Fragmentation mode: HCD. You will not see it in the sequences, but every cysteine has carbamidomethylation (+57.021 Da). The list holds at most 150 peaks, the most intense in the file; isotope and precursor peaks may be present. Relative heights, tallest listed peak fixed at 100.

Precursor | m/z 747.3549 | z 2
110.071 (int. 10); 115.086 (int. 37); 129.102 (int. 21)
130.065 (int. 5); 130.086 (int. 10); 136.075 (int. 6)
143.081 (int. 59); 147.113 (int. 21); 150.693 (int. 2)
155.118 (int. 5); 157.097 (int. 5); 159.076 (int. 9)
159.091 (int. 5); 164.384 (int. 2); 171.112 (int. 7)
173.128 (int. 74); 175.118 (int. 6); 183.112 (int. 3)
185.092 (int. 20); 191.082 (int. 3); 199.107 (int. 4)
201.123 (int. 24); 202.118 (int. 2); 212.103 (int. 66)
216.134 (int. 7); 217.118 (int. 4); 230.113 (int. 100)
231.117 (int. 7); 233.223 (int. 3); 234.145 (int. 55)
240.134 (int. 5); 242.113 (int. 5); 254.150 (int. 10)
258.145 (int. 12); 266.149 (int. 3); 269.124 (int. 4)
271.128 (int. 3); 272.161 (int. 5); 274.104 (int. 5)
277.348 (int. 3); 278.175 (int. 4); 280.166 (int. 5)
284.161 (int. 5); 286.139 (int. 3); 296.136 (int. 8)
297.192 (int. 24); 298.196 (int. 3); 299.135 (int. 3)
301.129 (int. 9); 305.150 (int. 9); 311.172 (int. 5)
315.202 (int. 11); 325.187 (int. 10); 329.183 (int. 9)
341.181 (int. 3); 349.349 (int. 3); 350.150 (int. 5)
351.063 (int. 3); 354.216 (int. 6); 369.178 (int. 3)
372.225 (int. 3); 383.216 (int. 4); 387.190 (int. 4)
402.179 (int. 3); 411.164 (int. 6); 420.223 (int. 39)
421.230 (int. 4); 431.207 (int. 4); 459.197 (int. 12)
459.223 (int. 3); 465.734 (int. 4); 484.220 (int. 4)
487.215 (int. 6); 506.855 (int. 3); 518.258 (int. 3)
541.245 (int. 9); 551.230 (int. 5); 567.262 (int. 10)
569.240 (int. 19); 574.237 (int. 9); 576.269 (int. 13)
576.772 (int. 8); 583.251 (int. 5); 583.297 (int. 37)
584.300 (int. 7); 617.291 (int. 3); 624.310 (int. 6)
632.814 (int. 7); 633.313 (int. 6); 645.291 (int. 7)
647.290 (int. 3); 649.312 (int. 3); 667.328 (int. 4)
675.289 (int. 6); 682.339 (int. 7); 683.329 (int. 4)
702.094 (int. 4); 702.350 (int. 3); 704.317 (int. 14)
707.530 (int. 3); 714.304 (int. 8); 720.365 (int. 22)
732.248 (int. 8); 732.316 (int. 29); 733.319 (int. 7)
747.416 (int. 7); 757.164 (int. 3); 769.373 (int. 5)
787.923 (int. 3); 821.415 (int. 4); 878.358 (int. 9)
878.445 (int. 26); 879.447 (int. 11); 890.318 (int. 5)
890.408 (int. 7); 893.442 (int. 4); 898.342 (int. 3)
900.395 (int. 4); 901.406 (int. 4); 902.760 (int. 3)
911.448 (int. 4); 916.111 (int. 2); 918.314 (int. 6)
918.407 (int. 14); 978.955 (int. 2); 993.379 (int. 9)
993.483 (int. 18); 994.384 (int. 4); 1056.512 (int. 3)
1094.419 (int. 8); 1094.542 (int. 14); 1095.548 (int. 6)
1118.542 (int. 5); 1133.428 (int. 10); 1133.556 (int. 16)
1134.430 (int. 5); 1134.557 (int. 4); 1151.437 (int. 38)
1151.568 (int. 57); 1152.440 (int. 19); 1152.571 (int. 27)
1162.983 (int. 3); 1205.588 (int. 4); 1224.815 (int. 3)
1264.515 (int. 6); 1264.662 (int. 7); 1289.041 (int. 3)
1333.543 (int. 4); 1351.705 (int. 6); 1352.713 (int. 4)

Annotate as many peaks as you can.
147.113 -> y1 +K, 234.145 -> y2 +S, 420.223 -> y3 +W, 143.081 -> b2 +AA, 230.113 -> b3 +S, 129.102 -> y1-H2O, 130.086 -> y1-NH3, 216.134 -> y2-H2O, 217.118 -> y2-NH3, 212.103 -> b3-H2O, 325.187 -> b4-H2O, 115.086 -> a2, 202.118 -> a3, 240.134 -> int(SLG-H2O), 254.150 -> int(ASL-H2O), 258.145 -> int(SLG), 272.161 -> int(ASL), 274.104 -> int(GTD), 296.136 -> int(GTH), 329.183 -> int(ASLG), 387.190 -> int(LGTD), 402.179 -> int(THY), 411.164 -> int(DGTH), 459.197 -> int(GTHY), 574.237 -> int(HYWS), 110.071 -> imm. H, 136.075 -> imm. Y, 159.091 -> imm. W, 231.117 -> b3 M+1, 421.230 -> y3 M+1

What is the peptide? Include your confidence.
AASLGTDGTHYWSK, near certain

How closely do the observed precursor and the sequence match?
The error is +0.4 ppm, given a calculated m/z of 747.3546.

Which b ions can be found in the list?
b2 and b3.